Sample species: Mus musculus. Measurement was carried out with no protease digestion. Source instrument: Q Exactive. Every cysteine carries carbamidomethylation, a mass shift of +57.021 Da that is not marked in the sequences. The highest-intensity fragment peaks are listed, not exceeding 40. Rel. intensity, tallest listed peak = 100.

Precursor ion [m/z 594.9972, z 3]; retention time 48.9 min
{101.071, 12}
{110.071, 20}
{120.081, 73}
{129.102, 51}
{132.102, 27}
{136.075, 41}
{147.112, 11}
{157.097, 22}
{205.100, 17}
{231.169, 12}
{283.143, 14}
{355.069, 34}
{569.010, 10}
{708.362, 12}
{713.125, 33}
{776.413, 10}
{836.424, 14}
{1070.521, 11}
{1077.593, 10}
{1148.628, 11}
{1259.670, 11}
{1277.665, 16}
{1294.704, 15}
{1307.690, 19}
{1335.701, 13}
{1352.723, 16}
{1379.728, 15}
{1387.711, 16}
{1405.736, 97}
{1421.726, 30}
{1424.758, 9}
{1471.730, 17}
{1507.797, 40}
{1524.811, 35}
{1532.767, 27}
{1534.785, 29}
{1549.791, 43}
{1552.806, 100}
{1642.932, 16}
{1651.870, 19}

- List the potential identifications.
  - AEHKEIQKLAEQFVL	99%

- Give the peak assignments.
  101.071 imm(Q)
110.071 imm(H)
120.081 imm(F)
132.102 y1
231.169 y2
708.362 b6
836.424 b7
1077.593 b9
1148.628 b10
1259.670 b11-H2O
1277.665 b11
1387.711 b12-H2O
1405.736 b12
1524.811 a13
1534.785 b13-H2O
1552.806 b13
1651.870 b14